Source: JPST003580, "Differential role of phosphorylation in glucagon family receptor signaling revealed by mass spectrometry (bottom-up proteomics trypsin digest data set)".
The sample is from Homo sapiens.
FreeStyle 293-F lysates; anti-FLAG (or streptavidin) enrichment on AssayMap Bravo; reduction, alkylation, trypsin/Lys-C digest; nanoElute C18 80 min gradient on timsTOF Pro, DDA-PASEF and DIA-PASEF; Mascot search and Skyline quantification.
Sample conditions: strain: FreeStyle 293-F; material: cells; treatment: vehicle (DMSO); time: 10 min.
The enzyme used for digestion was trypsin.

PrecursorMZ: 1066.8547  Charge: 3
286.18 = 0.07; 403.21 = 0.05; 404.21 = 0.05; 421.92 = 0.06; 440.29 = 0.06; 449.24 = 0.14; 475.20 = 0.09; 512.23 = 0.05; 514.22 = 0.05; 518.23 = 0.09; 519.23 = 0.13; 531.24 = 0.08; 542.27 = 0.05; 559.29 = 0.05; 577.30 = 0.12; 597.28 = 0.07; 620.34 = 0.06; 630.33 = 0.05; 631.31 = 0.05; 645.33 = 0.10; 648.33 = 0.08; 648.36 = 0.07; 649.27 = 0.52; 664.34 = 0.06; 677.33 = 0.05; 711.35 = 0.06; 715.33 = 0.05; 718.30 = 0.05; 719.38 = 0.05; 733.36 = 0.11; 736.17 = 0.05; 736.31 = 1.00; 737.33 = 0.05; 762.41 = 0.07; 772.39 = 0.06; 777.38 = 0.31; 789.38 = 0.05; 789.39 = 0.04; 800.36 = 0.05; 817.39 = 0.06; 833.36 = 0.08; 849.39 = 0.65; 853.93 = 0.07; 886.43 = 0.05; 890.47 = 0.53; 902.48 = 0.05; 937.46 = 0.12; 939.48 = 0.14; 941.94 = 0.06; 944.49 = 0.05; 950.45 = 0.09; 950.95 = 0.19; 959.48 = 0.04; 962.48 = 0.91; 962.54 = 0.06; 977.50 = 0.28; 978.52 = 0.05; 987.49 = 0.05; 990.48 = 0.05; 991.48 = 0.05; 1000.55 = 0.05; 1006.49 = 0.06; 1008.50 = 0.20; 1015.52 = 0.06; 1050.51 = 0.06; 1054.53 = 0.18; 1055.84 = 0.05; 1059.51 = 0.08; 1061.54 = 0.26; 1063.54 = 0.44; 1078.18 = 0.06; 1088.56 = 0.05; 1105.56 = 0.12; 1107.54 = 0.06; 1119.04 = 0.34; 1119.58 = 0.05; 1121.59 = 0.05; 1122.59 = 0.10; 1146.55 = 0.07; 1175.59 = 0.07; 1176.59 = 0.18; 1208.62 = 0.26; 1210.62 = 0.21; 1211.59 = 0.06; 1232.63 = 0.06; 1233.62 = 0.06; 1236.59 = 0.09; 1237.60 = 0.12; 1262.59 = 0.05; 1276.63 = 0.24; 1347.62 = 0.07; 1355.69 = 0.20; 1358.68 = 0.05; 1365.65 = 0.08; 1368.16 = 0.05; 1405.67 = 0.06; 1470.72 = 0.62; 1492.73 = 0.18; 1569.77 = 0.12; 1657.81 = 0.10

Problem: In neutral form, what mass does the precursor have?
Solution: The neutral mass is 3197.542 Da, from (m/z − 1.00728) × 3.

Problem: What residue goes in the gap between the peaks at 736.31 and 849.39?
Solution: Between the peaks lies a gap of 113.08, matching leucine or isoleucine (L/I), for which the residue mass is 113.08.

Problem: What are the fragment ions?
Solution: 736.31 -> y6, 962.48 -> y8, 849.39 -> y7, 890.47 -> b8, 649.27 -> y5, 777.38 -> b7, 977.50 -> b9, 1061.54 -> y9, 1276.63 -> y11, 1492.73 -> y13, 449.24 -> b4, 1237.60 -> b11 isotope, 577.30 -> b5, 1105.56 -> b10, 475.20 -> int. SQMQ, 518.23 -> y4, 1236.59 -> b11, 648.33 -> b6, 286.18 -> b3, 1146.55 -> y20-NH3^2, 1175.59 -> y10, 1347.62 -> b12-NH3, 1211.59 -> y21^2, 1405.67 -> y12, 440.29 -> int. NVIL, 620.34 -> a6, 559.29 -> b5-H2O, 631.31 -> b6-NH3, 718.30 -> y6-H2O, 403.21 -> y3, 630.33 -> b6-H2O, 959.48 -> b9-H2O

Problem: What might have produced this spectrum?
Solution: TALYQAELSQMQTQISETNVILSMDNNR, probability 99%

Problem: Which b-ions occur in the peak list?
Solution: b3, b4, b5, b6, b7, b8, b9, b10 and b11.

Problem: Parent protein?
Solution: Keratin, type II cytoskeletal 1 (KRT1, P04264), residues 316 to 343.

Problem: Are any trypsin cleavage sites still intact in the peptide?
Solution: Missed cleavages: none.